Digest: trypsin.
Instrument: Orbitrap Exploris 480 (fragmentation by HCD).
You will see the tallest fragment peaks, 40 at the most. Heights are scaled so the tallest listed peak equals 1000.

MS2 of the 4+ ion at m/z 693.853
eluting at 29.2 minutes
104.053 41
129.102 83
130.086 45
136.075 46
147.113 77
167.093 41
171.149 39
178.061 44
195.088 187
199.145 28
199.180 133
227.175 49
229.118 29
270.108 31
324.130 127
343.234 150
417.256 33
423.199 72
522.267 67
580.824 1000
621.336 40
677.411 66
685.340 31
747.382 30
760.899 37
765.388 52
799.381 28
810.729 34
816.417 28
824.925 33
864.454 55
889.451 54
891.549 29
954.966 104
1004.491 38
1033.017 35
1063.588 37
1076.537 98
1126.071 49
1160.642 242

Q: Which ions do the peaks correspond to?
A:
y1: 147.11
y3: 343.23
y13++: 760.90
y14++: 824.93
y15++: 889.45
y16++: 954.97
y17++: 1004.49
y18++: 1033.02
y19++: 1076.54
y20++: 1126.07
b2: 195.09
b3: 324.13
b4: 423.20
b5: 522.27
b6: 621.34
b8: 765.39
b9: 864.45
b22+++: 810.73
y1-H2O: 129.10
y1-NH3: 130.09
y14-NH3++: 816.42
b8-H2O: 747.38
a2: 167.09
int. VV-CO: 171.15
int. VV: 199.15
int. EV: 229.12
Imm-M: 104.05
Imm-Y: 136.08

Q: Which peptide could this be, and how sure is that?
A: GHEVVVSGVMEQAKDNYAMLRDPVK (confidence 0.99)
Looks chimeric with: IIPGDTLFLGGKR (2+), giving b2 227.18, y4 417.26, y6 677.41, y10 1063.59, y11 1160.64